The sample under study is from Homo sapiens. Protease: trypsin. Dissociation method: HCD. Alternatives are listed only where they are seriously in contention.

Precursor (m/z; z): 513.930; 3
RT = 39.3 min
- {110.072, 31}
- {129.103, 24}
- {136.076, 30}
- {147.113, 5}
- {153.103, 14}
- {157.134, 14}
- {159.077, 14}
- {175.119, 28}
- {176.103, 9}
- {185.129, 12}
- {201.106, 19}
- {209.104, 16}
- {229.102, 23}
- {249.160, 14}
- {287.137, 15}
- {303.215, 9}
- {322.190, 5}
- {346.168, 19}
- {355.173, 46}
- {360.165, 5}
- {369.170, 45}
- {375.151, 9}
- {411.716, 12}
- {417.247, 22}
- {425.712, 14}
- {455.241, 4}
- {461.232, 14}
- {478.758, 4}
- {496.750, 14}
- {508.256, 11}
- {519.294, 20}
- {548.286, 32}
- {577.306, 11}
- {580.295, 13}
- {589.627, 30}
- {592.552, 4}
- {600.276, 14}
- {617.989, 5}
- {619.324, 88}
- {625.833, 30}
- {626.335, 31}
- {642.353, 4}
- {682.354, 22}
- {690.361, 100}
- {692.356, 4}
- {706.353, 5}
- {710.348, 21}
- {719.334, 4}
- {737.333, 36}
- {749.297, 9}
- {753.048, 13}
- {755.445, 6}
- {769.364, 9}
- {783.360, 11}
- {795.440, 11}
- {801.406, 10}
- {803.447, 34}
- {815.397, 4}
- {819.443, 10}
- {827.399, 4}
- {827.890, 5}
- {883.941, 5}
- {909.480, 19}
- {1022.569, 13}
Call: ENREAHLAAMLER
Posterior probability: 99%
Other candidates: nothing close
Mods: none | Bonds covered: 7 of 12 | Taxon: Homo sapiens | Precursor neutral mass: 1538.768 Da | Order taken from the database: E1-A5, L11-E12
Peak identities: 175.119 -> y1+ | 417.247 -> y3+ | 548.286 -> y4+ | 619.324 -> y5+ | 690.361 -> y6+ | 803.447 -> y7+ | 600.276 -> b5+ | 737.333 -> b6+ | 369.170 -> b6++ | 425.712 -> b7++ | 461.232 -> b8++ | 496.750 -> b9++ | 287.137 -> y2-NH3+ | 360.165 -> b6-H2O++ | 508.256 -> precursor-NH3+++ | 157.134 -> int LA-CO | 185.129 -> int LA | 209.104 -> int AH | 322.190 -> int AHL | 110.072 -> immonium H